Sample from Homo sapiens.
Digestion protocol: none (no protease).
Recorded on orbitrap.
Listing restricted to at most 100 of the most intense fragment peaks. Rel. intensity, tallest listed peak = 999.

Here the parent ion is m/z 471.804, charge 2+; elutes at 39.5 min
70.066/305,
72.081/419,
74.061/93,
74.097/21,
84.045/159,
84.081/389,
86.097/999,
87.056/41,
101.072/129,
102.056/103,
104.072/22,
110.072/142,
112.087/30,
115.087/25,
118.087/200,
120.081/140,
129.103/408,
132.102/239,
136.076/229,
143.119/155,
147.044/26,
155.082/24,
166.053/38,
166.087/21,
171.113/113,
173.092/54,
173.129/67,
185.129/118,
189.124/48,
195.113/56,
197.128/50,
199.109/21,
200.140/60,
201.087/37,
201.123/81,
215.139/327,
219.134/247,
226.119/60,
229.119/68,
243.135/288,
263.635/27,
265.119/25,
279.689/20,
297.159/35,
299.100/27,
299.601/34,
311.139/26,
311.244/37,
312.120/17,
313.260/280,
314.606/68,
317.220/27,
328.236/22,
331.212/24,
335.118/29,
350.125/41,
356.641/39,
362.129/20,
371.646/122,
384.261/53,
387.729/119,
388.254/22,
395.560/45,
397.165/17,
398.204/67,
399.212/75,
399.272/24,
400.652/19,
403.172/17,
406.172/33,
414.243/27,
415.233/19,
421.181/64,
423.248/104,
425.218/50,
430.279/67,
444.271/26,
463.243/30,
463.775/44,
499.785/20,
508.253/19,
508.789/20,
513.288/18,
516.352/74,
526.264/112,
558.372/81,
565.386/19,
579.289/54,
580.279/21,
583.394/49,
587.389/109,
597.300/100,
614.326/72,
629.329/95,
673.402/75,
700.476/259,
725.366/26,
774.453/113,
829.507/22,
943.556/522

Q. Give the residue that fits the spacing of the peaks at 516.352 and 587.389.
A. The spacing comes out at 71.037. That corresponds to alanine (A), residue mass 71.037.

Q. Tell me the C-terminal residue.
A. Valine (V)

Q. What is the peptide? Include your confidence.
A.
  LELAKAKAV 99%

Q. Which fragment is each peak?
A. [(72.08, "imm. V"), (84.05, "imm. E-H2O"), (84.08, "imm. K-NH3"), (86.10, "imm. L/I"), (102.06, "imm. E"), (118.09, "y1"), (171.11, "y2-H2O"), (189.12, "y2"), (215.14, "a2"), (243.14, "b2"), (317.22, "y3"), (328.24, "internal KAK"), (384.26, "internal LAKA"), (388.25, "y4"), (399.27, "internal AKAK"), (516.35, "y5"), (587.39, "y6"), (700.48, "y7")]

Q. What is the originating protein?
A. Oxysterol-binding protein 1 (OSBP, P22059), residues 176 to 184 (other genes whose proteins hold it: 1).

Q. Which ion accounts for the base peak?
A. Ion: imm. L/I. m/z: 86.097. Corresponds to the immonium ion of leucine or isoleucine.